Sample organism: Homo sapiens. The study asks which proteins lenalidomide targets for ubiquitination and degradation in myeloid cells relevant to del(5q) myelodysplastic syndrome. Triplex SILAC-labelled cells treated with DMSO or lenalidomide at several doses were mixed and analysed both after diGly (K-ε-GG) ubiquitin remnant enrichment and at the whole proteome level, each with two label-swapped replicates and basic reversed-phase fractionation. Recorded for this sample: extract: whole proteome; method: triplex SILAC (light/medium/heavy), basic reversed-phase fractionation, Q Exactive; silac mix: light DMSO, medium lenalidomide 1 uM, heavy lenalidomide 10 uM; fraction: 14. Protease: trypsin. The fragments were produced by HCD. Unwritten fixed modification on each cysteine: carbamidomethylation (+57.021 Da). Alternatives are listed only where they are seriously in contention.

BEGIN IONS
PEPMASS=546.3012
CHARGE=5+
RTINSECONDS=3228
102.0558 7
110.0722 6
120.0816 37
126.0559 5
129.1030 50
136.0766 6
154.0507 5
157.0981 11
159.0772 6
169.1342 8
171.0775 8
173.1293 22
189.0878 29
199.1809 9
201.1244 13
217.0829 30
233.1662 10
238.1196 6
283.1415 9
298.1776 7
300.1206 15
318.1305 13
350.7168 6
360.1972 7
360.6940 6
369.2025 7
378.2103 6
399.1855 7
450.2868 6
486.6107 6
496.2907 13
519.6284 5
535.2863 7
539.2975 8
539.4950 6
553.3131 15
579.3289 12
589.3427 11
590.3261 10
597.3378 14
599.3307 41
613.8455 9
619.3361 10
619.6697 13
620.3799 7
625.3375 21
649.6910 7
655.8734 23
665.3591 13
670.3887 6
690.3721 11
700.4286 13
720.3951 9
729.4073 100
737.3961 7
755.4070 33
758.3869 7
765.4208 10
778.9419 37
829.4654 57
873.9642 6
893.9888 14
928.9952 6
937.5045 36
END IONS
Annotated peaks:
  102.0558 Imm-E
  110.0722 Imm-H
  120.0816 Imm-F
  129.1030 y1-H2O
  157.0981 int GV
  159.0772 int TG
  173.1293 int VT-CO
  189.0878 int SE-CO
  201.1244 int VT
  217.0829 int SE
  283.1415 b3-NH3
  298.1776 int PVT
  300.1206 int SET-H2O
  318.1305 int SET
  350.7168 y5^2+
  369.2025 b8-H2O^2+
  378.2103 b8^2+
  450.2868 y3
  486.6107 y11^3+
  496.2907 b5
  519.6284 y12^3+
  553.3131 y13^3+
  579.3289 b6-H2O
  590.3261 y9-H2O^2+
  597.3378 b6
  599.3307 y9^2+
  625.3375 y15^3+
  655.8734 y10^2+
  700.4286 y5
  720.3951 y11-H2O^2+
  729.4073 y11^2+
  737.3961 b8-H2O
  755.4070 b8
  778.9419 y12^2+
  829.4654 y13^2+
  893.9888 y14^2+
  928.9952 y15-NH3^2+
  937.5045 y15^2+
Top candidate: NGKPVTTGVSETVFLPREDHLFRK
ID confidence: 99%
Modified residues: none
Calculated monoisotopic mass: 2726.4504 Da
Share of listed intensity explained: 78%
Bonds covered: 12 of 23
Source protein: HLA class II histocompatibility antigen, DR alpha chain (HLA-DRA, P01903)
Location: 149-172
Species: Homo sapiens
Measured neutral mass: 2726.470 Da